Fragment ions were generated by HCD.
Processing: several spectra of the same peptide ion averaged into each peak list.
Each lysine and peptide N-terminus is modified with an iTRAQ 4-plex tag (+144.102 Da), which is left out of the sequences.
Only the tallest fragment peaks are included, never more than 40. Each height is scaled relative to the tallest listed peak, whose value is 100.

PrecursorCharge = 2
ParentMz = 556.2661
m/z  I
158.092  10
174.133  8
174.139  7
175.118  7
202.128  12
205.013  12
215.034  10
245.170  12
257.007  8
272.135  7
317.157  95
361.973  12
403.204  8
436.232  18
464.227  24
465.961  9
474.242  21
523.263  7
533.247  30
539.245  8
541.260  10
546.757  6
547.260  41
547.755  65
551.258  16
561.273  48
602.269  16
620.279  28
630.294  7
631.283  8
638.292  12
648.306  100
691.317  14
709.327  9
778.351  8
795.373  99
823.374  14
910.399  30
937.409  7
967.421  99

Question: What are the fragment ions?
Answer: 158.092 -> y1-NH3; 175.118 -> y1; 202.128 -> b1; 272.135 -> y2-NH3; 317.157 -> b2; 403.204 -> y3; 436.232 -> a3; 464.227 -> b3; 474.242 -> y4; 523.263 -> a4; 533.247 -> b4-H2O; 547.260 -> prec-H2O++; 547.755 -> prec-NH3++; 551.258 -> b4; 561.273 -> y5; 620.279 -> b5-H2O; 630.294 -> y6-H2O; 631.283 -> y6-NH3; 638.292 -> b5; 648.306 -> y6; 691.317 -> b6-H2O; 709.327 -> b6; 778.351 -> y7-NH3; 795.373 -> y7; 823.374 -> b7; 910.399 -> y8; 937.409 -> b8

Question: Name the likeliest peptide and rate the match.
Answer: {"GDFSSANNR": "very strong, 99%"}

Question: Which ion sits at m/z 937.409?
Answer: At m/z 937.409: b8, corresponding to the first 8 residues (GDFSSANN), charge 1+.